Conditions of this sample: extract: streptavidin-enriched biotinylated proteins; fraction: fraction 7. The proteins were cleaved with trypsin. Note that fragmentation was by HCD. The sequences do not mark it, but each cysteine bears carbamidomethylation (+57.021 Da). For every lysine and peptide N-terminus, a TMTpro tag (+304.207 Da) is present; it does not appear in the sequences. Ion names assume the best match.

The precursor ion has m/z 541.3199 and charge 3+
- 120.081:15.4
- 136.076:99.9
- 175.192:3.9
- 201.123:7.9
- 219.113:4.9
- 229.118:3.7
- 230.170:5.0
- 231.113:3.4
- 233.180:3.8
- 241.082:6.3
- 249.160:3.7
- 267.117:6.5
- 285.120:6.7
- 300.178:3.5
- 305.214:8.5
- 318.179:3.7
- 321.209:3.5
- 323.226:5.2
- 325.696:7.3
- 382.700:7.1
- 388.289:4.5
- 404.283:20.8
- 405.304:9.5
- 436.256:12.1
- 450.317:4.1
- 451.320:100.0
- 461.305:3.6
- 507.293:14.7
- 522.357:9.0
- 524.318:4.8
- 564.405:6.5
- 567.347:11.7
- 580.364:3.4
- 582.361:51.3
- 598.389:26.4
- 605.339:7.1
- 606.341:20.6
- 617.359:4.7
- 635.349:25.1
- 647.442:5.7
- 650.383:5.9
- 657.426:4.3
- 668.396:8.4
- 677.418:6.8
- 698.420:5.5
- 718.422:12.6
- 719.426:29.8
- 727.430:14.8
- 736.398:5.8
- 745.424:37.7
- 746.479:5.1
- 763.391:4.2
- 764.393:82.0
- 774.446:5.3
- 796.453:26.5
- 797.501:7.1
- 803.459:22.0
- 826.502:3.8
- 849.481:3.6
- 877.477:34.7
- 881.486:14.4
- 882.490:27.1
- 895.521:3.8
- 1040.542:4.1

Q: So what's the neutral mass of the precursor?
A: It comes to 1620.938 Da, via (m/z − 1.00728) × 3.

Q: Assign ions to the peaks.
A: imm F (120.081), imm Y (136.076), tag ion (305.214), b1 (404.283), y1 (451.320), b2 (567.347), y2 (598.389), b3-H2O (650.383), b3 (668.396), y3 (727.430), b4 (796.453), y4 (826.502), b5 (895.521)

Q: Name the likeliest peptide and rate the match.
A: VYTQVEFK - very strong

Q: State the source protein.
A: Large ribosomal subunit protein mL40 (Mrpl40, Q9Z2Q5), residues 198 to 205.

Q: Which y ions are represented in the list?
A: y1, y2, y3 and y4.